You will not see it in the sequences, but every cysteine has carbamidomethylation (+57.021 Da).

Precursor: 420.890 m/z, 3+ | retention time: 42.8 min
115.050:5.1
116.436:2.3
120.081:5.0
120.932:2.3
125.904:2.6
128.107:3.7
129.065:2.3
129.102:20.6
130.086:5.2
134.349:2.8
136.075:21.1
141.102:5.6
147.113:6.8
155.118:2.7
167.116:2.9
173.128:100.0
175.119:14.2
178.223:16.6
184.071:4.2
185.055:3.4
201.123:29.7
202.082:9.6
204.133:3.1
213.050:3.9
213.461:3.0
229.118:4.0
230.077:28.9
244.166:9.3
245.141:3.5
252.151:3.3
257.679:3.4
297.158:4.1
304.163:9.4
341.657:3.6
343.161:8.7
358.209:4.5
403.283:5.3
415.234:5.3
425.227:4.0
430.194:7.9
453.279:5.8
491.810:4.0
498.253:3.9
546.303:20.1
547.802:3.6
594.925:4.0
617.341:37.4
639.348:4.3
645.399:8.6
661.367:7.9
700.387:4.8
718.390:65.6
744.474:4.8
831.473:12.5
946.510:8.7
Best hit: SLNDITAK[GG]ER [almost certain]
Modifications: a diglycine remnant of ubiquitin on K8
Molecular formula: C51H89N17O20
Intensity explained: 64%
Backbone bonds with an ion: 8 of 9
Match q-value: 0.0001
Organism: Homo sapiens
Order taken from the database: S1-L2
Explained peaks: 173.128 a2, 175.119 y1, 201.123 b2, 202.082 internal-ND-CO, 229.118 internal-DI, 230.077 internal-ND, 297.158 b3-H2O, 304.163 y2, 343.161 internal-LND, 415.234 internal-TAK[GG], 430.194 b4, 546.303 y3, 617.341 y4, 700.387 y5-H2O, 718.390 y5, 831.473 y6, 946.510 y7

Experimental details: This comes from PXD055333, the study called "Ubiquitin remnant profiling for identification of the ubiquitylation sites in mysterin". Organism: Homo sapiens. Recorded for this sample: strain: HEK293T; material: cells; genotype: mysterin RING finger mutant (H4014N) overexpression; extract: K-ε-GG ubiquitin remnant peptide enrichment. Cleaved with trypsin. MS instrument: Orbitrap Fusion Lumos | fragmentation: HCD.